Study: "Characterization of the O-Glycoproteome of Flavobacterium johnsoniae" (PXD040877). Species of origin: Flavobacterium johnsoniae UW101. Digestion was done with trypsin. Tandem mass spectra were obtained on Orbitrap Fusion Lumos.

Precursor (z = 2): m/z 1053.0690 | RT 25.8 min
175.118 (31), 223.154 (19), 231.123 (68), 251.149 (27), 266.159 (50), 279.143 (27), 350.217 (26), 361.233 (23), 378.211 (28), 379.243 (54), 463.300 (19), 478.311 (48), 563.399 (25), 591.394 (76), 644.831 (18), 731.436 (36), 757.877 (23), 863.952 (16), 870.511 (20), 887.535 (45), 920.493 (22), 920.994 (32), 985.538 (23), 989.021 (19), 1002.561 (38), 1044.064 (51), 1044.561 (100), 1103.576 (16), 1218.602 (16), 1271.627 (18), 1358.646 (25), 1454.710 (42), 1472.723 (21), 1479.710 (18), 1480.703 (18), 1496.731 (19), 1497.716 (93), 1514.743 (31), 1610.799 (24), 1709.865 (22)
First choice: KHIVLPEGNDDRIITAASR (99%)
Modifications: none; Chemical formula: C90H153N29O29; Calculated monoisotopic mass: 2104.1389 Da; Precursor mass error: -7.3 ppm; Matched intensity: 81%; Cleavages seen: 10 of 18; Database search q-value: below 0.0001; Taxon: Flavobacterium johnsoniae
Peak assignments:
  175.118 y1
  223.154 int HI-CO
  251.149 int HI
  266.159 b2
  350.217 int HIV
  361.233 b3-H2O
  379.243 b3
  463.300 int HIVL
  478.311 b4
  563.399 a5
  591.394 b5
  644.831 y12++
  731.436 y7
  757.877 y14++
  863.952 y16++
  870.511 y8-NH3
  887.535 y8
  920.493 y17++
  920.994 y17++ M+1
  985.538 y9-NH3
  989.021 y18++
  1002.561 y9
  1044.064 prec-H2O++
  1044.561 prec-NH3++
  1103.576 b10
  1218.602 b11
  1271.627 y12-NH3
  1496.731 y14-H2O
  1497.716 y14-NH3
  1514.743 y14
  1610.799 y15-NH3
  1709.865 y16-NH3